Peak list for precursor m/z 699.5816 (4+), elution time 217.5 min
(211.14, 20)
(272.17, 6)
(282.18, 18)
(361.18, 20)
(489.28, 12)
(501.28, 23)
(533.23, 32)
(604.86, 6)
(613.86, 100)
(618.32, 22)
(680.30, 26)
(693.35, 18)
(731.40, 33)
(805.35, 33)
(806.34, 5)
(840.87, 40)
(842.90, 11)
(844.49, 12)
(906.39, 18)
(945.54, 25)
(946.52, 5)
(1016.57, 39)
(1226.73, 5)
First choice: GTGIAATELGLMAGADRAEGC[+57.0215]LFGN[+0.9840]GER, tentative
Measured neutral mass: 2794.297 Da
Annotation:
- 361.18: y(3)+
- 533.23: y(5)+
- 680.30: y(6)+
- 805.35: y(15)++
- 840.87: y(16)++
- 906.39: y(17)++

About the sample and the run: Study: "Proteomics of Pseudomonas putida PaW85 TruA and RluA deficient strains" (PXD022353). Source organism: Pseudomonas putida KT2440. The study asks how loss of the tRNA pseudouridine synthases TruA or RluA changes the proteome of Pseudomonas putida, in relation to an elevated mutation frequency. Wild-type, truA deletion and rluA deletion strains were grown in three independent cultures each to mid-log phase and compared by label-free whole-cell proteomics. Experimental condition: strain: PaW85 (KT2440 isogenic); material: whole cells; genotype: truA deletion; medium: M9 glucose + casamino acids; time: mid-log phase. enzyme=trypsin. These spectra were measured on LTQ Orbitrap XL.